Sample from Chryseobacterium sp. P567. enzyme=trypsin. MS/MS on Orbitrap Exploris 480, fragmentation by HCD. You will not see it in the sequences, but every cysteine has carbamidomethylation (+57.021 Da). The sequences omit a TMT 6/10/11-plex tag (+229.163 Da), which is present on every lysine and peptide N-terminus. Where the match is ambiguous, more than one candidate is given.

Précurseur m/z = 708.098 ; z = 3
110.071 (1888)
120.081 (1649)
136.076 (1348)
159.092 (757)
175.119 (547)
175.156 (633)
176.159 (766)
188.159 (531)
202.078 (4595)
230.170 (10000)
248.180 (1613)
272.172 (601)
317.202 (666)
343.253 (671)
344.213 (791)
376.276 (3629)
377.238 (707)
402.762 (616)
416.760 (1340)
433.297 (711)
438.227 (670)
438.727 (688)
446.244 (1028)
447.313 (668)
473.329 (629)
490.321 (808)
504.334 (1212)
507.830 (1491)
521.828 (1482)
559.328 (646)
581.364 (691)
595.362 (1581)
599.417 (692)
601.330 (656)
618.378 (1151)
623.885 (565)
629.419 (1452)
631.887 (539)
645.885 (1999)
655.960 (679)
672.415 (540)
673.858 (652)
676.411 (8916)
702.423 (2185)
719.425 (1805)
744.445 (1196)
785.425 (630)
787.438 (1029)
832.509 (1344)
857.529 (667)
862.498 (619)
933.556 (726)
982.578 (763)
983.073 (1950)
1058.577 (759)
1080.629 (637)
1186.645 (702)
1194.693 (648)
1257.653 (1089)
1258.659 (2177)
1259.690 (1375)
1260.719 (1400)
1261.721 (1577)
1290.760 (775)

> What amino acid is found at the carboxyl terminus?
Lysine, K.

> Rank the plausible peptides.
NMKPIFTLTNQK
Estimated probability: 90%

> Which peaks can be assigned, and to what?
230.170 whole tag, 376.276 y1, 702.423 b8(2+), 645.885 b7(2+), 719.425 y4, 120.081 Imm-F, 595.362 b6(2+), 521.828 b5(2+), 832.509 b3, 416.760 b3(2+), 504.334 y2, 744.445 b9-NH3(2+), 618.378 y3, 344.213 b1, 1290.760 b7, 933.556 y6, 1080.629 y7

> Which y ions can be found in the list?
y1, y2, y3, y4, y6 and y7.

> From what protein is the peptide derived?
Single-stranded-DNA-specific exonuclease RecJ (recJ, A0A1Z3W7H8, Chryseobacterium indologenes), residues 484 to 495; number of other genes with the same peptide: 1.